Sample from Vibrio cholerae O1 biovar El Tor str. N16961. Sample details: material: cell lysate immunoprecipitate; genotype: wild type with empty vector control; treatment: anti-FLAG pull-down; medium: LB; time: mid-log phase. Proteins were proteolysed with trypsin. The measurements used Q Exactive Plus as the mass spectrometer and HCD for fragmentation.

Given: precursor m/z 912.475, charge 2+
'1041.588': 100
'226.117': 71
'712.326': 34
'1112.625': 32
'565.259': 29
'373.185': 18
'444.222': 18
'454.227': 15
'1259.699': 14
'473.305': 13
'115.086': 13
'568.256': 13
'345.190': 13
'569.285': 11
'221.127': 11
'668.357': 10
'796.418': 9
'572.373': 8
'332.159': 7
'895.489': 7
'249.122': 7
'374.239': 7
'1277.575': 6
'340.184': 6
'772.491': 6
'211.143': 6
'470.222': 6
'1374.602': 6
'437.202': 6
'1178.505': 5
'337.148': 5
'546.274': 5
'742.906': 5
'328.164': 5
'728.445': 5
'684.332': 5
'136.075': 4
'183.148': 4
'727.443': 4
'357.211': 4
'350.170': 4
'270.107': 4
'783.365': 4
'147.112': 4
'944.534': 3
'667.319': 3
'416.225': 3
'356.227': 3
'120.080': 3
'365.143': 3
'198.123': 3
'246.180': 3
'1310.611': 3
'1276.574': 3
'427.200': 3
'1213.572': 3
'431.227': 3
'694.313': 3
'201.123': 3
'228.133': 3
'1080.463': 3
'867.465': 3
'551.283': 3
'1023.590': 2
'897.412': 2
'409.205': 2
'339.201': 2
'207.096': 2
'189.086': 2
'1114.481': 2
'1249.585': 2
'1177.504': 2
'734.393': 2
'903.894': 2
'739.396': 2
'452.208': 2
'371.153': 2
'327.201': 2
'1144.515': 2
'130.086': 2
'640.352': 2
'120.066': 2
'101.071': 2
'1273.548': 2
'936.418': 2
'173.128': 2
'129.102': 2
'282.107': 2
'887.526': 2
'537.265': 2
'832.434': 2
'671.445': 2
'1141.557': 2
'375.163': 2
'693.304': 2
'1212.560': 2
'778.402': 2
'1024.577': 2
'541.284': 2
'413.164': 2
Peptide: (-17.03)-QDLPQFAPGDTVVVQVK (prob. 90%)
PTMs: cyclisation to pyroglutamate on the N-terminus; Chemical formula: C83H130N20O26; Calculated mass: 1822.9465 Da; Bonds covered: 13 of 16; Measured neutral mass: 1822.935 Da; Order not shown by the fragments: Q1-L3, G9-D10
Assignments: {"101.071": "immonium Q", "120.080": "immonium F", "129.102": "y_1-H2O", "130.086": "y_1-NH3", "147.112": "y_1", "173.128": "internal-TV-CO", "183.148": "internal-LP-CO", "198.123": "internal-PQ-CO", "201.123": "internal-TV", "211.143": "internal-LP", "226.117": "internal-PQ", "228.133": "internal-VQ", "246.180": "y_2", "270.107": "internal-PGD", "327.201": "internal-VVQ", "339.201": "internal-LPQ", "356.227": "y_3-H2O", "357.211": "y_3-NH3", "371.153": "internal-PGDT", "373.185": "internal-PQF", "374.239": "y_3", "409.205": "a_4", "437.202": "b_4", "444.222": "internal-PQFA", "454.227": "internal-DLPQ", "470.222": "internal-PGDTV", "473.305": "y_4", "537.265": "a_5", "565.259": "b_5", "572.373": "y_5", "671.445": "y_6", "684.332": "a_6", "694.313": "b_6-H2O", "712.326": "b_6", "734.393": "y_14-NH3^2+", "742.906": "y_14^2+", "772.491": "y_7", "783.365": "b_7", "944.534": "y_9", "1041.588": "y_10", "1112.625": "y_11", "1259.699": "y_12"}